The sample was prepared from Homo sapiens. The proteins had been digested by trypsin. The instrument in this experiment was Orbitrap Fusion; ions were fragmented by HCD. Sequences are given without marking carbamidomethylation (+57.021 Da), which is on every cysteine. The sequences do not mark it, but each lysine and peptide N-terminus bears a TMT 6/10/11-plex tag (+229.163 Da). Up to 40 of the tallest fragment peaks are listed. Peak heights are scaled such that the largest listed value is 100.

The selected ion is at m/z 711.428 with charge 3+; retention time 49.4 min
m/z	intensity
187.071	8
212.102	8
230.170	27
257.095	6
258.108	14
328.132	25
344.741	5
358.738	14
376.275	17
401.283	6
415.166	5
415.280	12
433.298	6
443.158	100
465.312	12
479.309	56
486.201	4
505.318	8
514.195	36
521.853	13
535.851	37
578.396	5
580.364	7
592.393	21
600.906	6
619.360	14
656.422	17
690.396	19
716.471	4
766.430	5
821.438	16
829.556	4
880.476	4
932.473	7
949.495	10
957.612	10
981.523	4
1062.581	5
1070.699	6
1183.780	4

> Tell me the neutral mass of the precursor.
The neutral mass is 2131.262 Da, from (m/z − 1.00728) × 3.

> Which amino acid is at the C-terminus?
Residue: lysine (K).

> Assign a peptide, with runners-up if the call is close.
KEIQLLQMANEK [0.99]

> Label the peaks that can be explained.
230.170 [whole tag], 358.738 [b2(2+)], 376.275 [y1], 415.280 [b3(2+)], 479.309 [b4(2+)], 505.318 [y2], 535.851 [b5(2+)], 592.393 [b6(2+)], 619.360 [y3], 656.422 [b7(2+)], 690.396 [y4], 716.471 [b2], 821.438 [y5], 829.556 [b3], 932.473 [y6-17], 949.495 [y6], 957.612 [b4], 1062.581 [y7], 1070.699 [b5], 1183.780 [b6]

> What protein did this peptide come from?
TBC1 domain family member 24 (TBC1D24, Q9ULP9), residues 298 to 309.

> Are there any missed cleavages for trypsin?
1; cleavage was missed after K1.

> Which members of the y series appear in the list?
y1, y2, y3, y4, y5, y6 and y7.